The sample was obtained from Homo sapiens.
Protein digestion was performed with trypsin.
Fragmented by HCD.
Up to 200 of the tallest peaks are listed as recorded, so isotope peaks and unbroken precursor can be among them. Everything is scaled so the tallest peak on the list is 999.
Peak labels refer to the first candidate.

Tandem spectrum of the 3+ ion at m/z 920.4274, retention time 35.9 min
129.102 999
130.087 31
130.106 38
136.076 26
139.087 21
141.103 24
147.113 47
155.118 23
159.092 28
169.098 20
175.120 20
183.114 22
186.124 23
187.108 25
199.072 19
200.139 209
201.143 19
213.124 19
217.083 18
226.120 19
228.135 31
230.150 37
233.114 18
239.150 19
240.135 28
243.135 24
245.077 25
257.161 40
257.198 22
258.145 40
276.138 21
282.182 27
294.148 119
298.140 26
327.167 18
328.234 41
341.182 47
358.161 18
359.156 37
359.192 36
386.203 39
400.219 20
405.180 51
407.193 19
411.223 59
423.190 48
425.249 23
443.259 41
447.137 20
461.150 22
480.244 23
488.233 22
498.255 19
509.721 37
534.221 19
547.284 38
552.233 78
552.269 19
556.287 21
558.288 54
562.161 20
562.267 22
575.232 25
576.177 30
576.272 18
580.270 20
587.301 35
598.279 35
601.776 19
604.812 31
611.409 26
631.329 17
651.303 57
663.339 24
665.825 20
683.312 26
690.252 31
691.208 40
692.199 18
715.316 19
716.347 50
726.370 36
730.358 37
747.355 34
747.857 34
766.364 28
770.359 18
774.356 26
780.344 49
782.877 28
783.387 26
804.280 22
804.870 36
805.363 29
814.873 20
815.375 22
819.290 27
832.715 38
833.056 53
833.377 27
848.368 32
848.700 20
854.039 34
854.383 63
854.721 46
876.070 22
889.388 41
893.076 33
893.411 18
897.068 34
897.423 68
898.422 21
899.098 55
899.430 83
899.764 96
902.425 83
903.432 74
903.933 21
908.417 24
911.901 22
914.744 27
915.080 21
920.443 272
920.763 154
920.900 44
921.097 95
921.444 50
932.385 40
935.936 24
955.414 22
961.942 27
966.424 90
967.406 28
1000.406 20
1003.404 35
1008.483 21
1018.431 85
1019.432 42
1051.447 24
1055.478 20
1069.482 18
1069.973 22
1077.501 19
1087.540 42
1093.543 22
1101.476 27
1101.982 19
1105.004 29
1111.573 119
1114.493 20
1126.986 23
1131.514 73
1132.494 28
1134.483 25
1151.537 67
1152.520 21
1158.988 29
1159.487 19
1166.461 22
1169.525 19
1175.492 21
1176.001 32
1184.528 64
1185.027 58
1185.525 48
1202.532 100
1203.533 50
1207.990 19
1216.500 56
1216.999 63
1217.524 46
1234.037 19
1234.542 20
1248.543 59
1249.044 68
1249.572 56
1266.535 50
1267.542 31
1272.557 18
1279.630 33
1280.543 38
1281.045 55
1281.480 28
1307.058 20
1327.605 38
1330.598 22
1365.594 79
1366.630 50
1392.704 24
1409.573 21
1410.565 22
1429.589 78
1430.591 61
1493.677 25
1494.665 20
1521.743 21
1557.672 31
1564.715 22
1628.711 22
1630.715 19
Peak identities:
- y1, 147.113
- y2, 294.148
- y3, 423.190
- y4, 552.233
- y5, 651.303
- y6, 780.344
- y7, 966.424
- y9, 1151.537
- y9++, 576.272
- y11++, 715.316
- y13++, 814.873
- y15++, 935.936
- b2, 200.139
- b3, 328.234
- b4, 443.259
- b5, 558.288
- b7, 774.356
- b8, 889.388
- b9, 1018.431
- b9++, 509.721
- b10, 1131.514
- b11++, 601.776
- b12++, 665.825
- b13++, 747.355
- b14++, 804.870
- b15++, 833.377
- b16++, 897.423
- y1-H2O, 129.102
- y1-NH3, 130.087
- y2-CH4SO, 230.150
- y2-H2O, 276.138
- y3-CH4SO, 359.192
- y3-H2O, 405.180
- y4-CH4SO, 488.233
- y4-H2O, 534.221
- y5-CH4SO, 587.301
- y6-CH4SO, 716.347
- y7-CH4SO, 902.425
- y8-NH3, 1077.501
- y9-CH4SO, 1087.540
- y10-H2O, 1248.543
- y12-H2O++, 770.359
- b2-NH3, 183.114
- b4-H2O, 425.249
- b10-NH3, 1114.493
- b11-H2O, 1184.528
- prec-CH4SO+++, 899.098
- prec-NH3+++, 914.744
- internal-DEI, 358.161
- internal-KDD, 359.156
- internal-KYD, 407.193
- internal-DDTD, 447.137
- internal-TDDE, 461.150
- imm. Y, 136.076
- imm. W, 159.092
- y1-H2O isotope, 130.106
- b2 isotope, 201.143
- b13++ isotope, 747.857
- y13++ isotope, 815.375
- prec-CH4SO+++ isotope, 899.430
- prec-CH4SO+++ 2nd isotope, 899.764
- y7-CH4SO isotope, 903.432
- prec-NH3+++ isotope, 915.080
- b9 isotope, 1019.432
- b11-H2O isotope, 1185.525
Candidate sequences: {"AKKDDTDDEIAKYDGKWEVEEM(ox)K": "99%"}
Chemical formula: C118H183N29O45S; Mass error: -1.4 ppm; Precursor neutral mass: 2758.260 Da; Residues whose order the peaks leave open: A1-K2, T6-D7